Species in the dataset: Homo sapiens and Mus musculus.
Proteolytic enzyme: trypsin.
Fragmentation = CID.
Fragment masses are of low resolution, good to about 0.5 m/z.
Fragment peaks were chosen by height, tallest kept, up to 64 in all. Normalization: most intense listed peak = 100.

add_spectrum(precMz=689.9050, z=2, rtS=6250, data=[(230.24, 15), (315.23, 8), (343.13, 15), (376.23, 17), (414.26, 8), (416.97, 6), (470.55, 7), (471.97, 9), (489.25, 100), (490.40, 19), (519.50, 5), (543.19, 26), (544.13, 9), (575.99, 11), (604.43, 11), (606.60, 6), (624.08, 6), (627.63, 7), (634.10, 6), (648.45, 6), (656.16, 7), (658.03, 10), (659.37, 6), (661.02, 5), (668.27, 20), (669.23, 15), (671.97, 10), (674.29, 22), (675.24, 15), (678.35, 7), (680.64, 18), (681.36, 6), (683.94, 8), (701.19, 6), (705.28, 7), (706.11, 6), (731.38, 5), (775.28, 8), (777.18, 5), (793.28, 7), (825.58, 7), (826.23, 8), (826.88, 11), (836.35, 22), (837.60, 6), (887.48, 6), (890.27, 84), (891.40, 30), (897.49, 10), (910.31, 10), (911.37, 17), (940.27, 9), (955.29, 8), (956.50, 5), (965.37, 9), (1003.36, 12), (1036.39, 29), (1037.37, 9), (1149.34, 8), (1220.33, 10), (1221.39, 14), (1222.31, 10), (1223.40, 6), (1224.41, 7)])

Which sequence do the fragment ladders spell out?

Precursor neutral mass is 1377.795 Da (m/z 689.9050, charge state 2+).

From the C-terminus, the y series, with water plus one proton (19.018) as its origin:
y1 376.23: +357.21 = K(+229.16)
y2 489.25: +113.02 = L/I
y4 705.28: +216.03 = perhaps D + T, or E + S (order unknown)
y5 836.35: +131.07 = M
y6 965.37: +129.02 = E
y7 1036.39: +71.02 = A
Delta mass, final y ion to intact peptide (MH+): 342.41 = L/I with the terminal +229.16

b-ion series, N-terminus onward, starting at 1.007 (a proton):
b1 343.13: +342.12 = L/I with the terminal +229.16
b2 414.26: +71.13 = A
b3 543.19: +128.93 = E
b4 674.29: +131.10 = M
b5 775.28: +100.99 = T
b6 890.27: +114.99 = D
b7 1003.36: +113.09 = L/I
MH+ less water exceeds the last b ion by 357.43, corresponding to K(+229.16)

The spectrum is assigned to (tmt)-IAEMTDIK(tmt), calculated mass 1377.794 Da. The steps do not tell L from I, so the letters chosen there are not shown by the ladders.

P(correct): 0.99
What each peak is: 315.23 = a1+, 343.13 = b1+, 376.23 = y1+, 414.26 = b2+, 489.25 = y2+, 490.40 = y2+ isotope, 543.19 = b3+, 544.13 = b3+ isotope, 656.16 = b4-H2O+, 674.29 = b4+, 680.64 = prec-H2O++, 705.28 = y4+, 775.28 = b5+, 836.35 = y5+, 890.27 = b6+, 891.40 = b6+ isotope, 965.37 = y6+, 1003.36 = b7+, 1036.39 = y7+, 1037.37 = y7+ isotope